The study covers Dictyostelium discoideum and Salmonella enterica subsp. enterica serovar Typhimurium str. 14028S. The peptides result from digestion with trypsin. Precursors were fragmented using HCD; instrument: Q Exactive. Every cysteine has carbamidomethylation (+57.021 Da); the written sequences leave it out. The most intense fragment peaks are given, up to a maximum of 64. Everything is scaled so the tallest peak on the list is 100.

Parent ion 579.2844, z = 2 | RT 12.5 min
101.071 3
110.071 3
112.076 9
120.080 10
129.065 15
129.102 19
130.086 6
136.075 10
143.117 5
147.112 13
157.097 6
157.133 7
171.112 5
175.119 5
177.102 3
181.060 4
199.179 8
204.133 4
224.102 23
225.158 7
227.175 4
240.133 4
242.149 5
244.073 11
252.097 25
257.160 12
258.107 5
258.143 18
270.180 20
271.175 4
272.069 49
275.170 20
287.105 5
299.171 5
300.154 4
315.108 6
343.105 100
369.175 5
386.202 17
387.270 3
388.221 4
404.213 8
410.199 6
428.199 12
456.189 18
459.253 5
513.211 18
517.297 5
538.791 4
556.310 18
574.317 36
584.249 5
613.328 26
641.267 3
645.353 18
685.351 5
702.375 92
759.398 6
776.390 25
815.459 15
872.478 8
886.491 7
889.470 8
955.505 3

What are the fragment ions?
147.112 is y_1 +K; 275.170 is y_2 +Q; 404.213 is y_3 +E; 517.297 is y_4 +L; 574.317 is y_5 +G; 645.353 is y_6 +A; 702.375 is y_7 +G; 815.459 is y_8 +L; 886.491 is y_9 +A; 272.069 is b_2 +[Gln->pyro-Glu]-QC; 343.105 is b_3 +A; 456.189 is b_4 +L; 513.211 is b_5 +G; 584.249 is b_6 +A; 641.267 is b_7 +G; 129.102 is y_1-H2O; 130.086 is y_1-NH3; 257.160 is y_2-H2O; 258.143 is y_2-NH3; 386.202 is y_3-H2O; 556.310 is y_5-H2O; 685.351 is y_7-NH3; 244.073 is a_2; 315.108 is a_3; 129.065 is int(GA); 143.117 is int(LG-CO); 171.112 is int(LG); 242.149 is int(ALG); 258.107 is int(EQ); 299.171 is int(LGAG); 300.154 is int(GLE); 101.071 is Q immonium

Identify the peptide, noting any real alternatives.
[Gln->pyro-Glu]-QCALGAGLEQK [very strong]